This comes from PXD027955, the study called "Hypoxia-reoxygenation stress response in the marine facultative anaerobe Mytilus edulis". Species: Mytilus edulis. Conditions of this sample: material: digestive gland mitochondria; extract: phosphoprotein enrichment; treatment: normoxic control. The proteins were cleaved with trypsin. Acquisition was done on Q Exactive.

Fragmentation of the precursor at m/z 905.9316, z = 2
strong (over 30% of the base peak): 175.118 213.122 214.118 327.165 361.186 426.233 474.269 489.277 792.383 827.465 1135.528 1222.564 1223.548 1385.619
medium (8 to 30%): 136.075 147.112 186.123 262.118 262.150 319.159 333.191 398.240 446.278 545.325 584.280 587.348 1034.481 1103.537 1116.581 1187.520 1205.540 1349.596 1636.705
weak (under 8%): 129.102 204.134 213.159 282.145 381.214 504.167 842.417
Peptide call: (+42.01)-AVNVYSTNQTSDNLSR
Chance of being right: 99%
Other candidates: none found
Modified residues: acetylation on the N-terminus; Calculated mass: 1809.8493 Da; Bond coverage: 10 of 15; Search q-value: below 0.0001; Organism: Mytilus edulis; Residues the ladder does not order: A1-V2, N8-Q9, T10-D12, N13-L14
Identified fragments: 136.075 immonium Y, 175.118 y1, 186.123 internal VN-CO, 213.122 b2, 214.118 internal VN, 262.150 y2, 327.165 b3, 398.240 a4, 426.233 b4, 489.277 y4, 792.383 y7, 1034.481 y9, 1135.528 y10, 1205.540 y11-NH3, 1222.564 y11, 1385.619 y12